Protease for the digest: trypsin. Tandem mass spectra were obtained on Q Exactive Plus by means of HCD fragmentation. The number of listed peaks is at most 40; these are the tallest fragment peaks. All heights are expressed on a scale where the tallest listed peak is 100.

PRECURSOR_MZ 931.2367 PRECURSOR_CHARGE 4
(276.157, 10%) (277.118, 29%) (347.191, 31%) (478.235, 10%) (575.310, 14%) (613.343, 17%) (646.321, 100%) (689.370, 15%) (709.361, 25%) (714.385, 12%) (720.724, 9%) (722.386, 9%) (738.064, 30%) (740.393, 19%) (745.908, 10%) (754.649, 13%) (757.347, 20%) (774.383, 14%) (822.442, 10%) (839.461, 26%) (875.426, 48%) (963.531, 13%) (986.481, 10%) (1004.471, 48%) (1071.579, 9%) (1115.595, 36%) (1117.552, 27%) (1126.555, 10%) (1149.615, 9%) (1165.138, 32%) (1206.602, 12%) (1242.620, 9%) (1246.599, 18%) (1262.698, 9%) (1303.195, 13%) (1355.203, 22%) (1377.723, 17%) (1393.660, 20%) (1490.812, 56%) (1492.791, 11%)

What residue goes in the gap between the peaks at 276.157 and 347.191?
The spacing of 71.034 matches alanine (A), whose residue mass is 71.037.

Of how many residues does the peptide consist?
The peptide is 34 residues long.

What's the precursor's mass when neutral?
Result 3720.918 Da; calc: (m/z − 1.00728) × 4.

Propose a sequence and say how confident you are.
IAQSGRPGPVWIDIPKDVQTAVFEIETQPAMAEK (firm, 99%)

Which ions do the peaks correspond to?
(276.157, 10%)[y(2)] (277.118, 29%)[int(FE)] (347.191, 31%)[y(3)] (478.235, 10%)[y(4)] (575.310, 14%)[b(11)(2+)] (613.343, 17%)[b(6)] (646.321, 100%)[y(6)] (689.370, 15%)[b(13)(2+)] (709.361, 25%)[unknown] (714.385, 12%)[unknown] (720.724, 9%)[unknown] (722.386, 9%)[unknown] (738.064, 30%)[unknown] (740.393, 19%)[unknown] (745.908, 10%)[b(14)(2+)] (754.649, 13%)[unknown] (757.347, 20%)[y(7)-NH3] (774.383, 14%)[y(7)] (822.442, 10%)[unknown] (839.461, 26%)[unknown] (875.426, 48%)[y(8)] (963.531, 13%)[b(10)] (986.481, 10%)[unknown] (1004.471, 48%)[y(9)] (1071.579, 9%)[b(20)-NH3(2+)] (1115.595, 36%)[b(21)(2+)] (1117.552, 27%)[y(10)] (1126.555, 10%)[unknown] (1149.615, 9%)[b(11)] (1165.138, 32%)[b(22)(2+)] (1206.602, 12%)[unknown] (1242.620, 9%)[unknown] (1246.599, 18%)[y(11)] (1262.698, 9%)[b(12)] (1303.195, 13%)[b(24)(2+)] (1355.203, 22%)[unknown] (1377.723, 17%)[b(13)] (1393.660, 20%)[y(12)] (1490.812, 56%)[b(14)] (1492.791, 11%)[unknown]

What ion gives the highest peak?
What appears at m/z 646.321 is y(6), namely the last 6 residues (PAMAEK), charge 1+.